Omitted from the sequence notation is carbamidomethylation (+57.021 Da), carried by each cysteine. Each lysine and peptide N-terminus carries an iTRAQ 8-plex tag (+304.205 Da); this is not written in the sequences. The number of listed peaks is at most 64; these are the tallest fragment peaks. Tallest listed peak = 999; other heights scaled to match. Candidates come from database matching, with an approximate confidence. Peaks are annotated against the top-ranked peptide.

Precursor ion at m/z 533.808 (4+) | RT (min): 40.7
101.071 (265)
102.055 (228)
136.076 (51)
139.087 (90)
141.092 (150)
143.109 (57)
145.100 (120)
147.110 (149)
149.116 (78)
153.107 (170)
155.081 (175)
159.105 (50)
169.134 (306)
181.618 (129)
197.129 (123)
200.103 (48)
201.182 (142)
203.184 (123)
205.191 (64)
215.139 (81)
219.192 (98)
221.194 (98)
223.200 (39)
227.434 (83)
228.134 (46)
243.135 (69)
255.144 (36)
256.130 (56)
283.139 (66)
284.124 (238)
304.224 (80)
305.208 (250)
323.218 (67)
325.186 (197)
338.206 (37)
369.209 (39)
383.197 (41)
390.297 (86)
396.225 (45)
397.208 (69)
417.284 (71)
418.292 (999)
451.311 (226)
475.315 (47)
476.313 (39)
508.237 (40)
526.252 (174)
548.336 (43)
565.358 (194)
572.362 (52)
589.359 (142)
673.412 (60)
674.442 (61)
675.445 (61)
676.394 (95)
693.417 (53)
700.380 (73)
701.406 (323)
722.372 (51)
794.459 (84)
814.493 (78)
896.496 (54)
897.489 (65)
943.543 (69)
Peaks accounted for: 451.311 -> y1 +K; 565.358 -> y2 +N; 693.417 -> y3 +Q; 794.459 -> y4 +T; 418.292 -> b1 +L; 572.362 -> b3 +PG; 701.406 -> b4 +E; 814.493 -> b5 +L; 943.543 -> b6 +E; 548.336 -> y2-NH3; 676.394 -> y3-NH3; 390.297 -> a1; 673.412 -> a4; 325.186 -> internal PVQ; 101.071 -> Q immonium; 102.055 -> E immonium; 305.208 -> whole tag
Peptide call: LPGELEPVQATQNK (confident, 99%)
Mods: only the fixed ones; Formula: C80[13C]14H158N24[15N]2O29; Matched intensity: 44%; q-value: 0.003; Protein match: Eukaryotic translation initiation factor 3 subunit G (EIF3G, A0A452DPH5); Species: Capra hircus; Measured neutral mass: 2131.203 Da

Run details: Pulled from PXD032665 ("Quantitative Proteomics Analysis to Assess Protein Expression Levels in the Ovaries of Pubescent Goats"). The analysed material came from Capra hircus. Experimental condition: strain: Anhui white goat; material: ovary; itraq mix: prepubertal and pubertal ovaries. Proteolytic enzyme: trypsin. The experiment used Q Exactive HF as its mass spectrometer.